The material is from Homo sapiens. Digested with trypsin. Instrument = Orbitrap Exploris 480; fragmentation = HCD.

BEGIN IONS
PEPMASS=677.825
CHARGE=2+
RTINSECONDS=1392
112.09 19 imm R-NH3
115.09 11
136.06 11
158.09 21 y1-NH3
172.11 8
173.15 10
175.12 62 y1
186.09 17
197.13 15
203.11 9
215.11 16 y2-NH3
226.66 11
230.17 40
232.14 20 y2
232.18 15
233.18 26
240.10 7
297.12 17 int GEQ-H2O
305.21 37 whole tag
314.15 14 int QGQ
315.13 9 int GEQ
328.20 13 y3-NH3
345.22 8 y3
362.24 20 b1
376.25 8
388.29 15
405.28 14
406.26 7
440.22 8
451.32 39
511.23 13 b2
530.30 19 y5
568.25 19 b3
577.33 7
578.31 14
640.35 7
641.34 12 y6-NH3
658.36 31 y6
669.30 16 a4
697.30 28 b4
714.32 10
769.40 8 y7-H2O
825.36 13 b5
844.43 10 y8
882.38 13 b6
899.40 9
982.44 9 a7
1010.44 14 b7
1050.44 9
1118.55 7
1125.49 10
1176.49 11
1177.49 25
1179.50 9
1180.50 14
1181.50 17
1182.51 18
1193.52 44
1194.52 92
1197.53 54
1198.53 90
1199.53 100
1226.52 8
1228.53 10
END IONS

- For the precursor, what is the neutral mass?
  The neutral mass is 1353.635 Da, from (m/z − 1.00728) × 2.

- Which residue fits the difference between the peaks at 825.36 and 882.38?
  The gap amounts to 57.02; the matching residue is glycine (G) at residue mass 57.02.

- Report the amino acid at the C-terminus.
  Arginine [R].

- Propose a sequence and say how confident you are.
  [TMTpro]-GC[Methylthio]GEQGQLGR
Conf.: firm
Could also be: none in contention

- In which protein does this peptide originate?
  Regulator of chromosome condensation (RCC1, P18754), residues 197 to 206.

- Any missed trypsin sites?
  No.

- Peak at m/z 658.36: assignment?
  m/z 658.36 is labelled y6, which refers to the last 6 residues (QGQLGR), charge 1+.

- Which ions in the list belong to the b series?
  b1, b2, b3, b4, b5, b6 and b7.